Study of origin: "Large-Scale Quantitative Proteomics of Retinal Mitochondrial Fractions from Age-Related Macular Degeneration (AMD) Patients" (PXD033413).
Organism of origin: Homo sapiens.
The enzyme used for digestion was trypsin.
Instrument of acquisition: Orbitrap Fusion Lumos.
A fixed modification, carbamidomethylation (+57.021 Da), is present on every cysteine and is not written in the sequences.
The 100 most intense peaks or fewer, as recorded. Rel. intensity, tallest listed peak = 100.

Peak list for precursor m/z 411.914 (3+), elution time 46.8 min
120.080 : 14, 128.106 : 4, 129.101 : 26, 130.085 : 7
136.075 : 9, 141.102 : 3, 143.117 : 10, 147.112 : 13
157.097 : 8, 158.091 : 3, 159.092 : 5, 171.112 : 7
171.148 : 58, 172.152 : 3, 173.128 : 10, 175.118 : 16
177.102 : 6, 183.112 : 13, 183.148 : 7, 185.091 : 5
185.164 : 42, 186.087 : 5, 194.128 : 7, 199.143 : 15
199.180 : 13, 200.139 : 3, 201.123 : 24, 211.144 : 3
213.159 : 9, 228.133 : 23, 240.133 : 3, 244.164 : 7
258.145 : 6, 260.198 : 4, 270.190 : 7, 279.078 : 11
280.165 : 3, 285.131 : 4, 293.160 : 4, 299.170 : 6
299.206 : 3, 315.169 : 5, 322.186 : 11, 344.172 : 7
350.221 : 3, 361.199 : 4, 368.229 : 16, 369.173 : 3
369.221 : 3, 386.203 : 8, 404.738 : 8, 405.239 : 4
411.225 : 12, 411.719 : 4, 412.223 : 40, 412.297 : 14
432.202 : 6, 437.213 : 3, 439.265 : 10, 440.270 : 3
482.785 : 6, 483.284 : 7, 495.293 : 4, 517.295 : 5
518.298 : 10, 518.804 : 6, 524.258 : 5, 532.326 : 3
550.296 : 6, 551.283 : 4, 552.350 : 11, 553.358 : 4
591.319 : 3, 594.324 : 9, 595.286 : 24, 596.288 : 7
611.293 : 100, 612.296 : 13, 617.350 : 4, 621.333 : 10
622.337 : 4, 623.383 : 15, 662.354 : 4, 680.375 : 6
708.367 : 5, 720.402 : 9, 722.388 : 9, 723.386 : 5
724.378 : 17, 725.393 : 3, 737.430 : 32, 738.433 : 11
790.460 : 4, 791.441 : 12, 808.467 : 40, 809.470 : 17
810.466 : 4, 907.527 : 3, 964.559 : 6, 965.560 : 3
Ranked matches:
* LRLNPDVLS[Dehydrated]PK: 85%
Modifications: dehydration on S9
Theoretical neutral mass: 1232.7241 Da
Backbone bonds with an ion: 6 of 10
Source protein: Cytochrome P450 11B2, mitochondrial (CYP11B2, P19099)
Location: 142-152
Species: Homo sapiens
Observed mass: 1232.720 Da
Residues the ladder does not order: L1-R2, L3-N4, P5-V7
Peaks accounted for:
| m/z | ion |
|---|---|
| 808.467 | b7 |
| 737.430 | y7 |
| 129.101 | y1-H2O |
| 809.470 | b7+i |
| 147.112 | y1 |
| 791.441 | b7-NH3 |
| 322.186 | y9^3 |
| 738.433 | y7+i |
| 720.402 | y7-NH3 |
| 404.738 | b7^2 |
| 157.097 | y3^2 |
| 270.190 | b2 |
| 244.164 | y2 |
| 483.284 | y9^2+i |
| 130.085 | y1-NH3 |
| 482.785 | y9^2 |
| 964.559 | y9 |
| 405.239 | b7^2+i |
| 810.466 | b7+2i |
| 790.460 | b7-H2O |
| 965.560 | y9+i |
| 369.221 | y7^2 |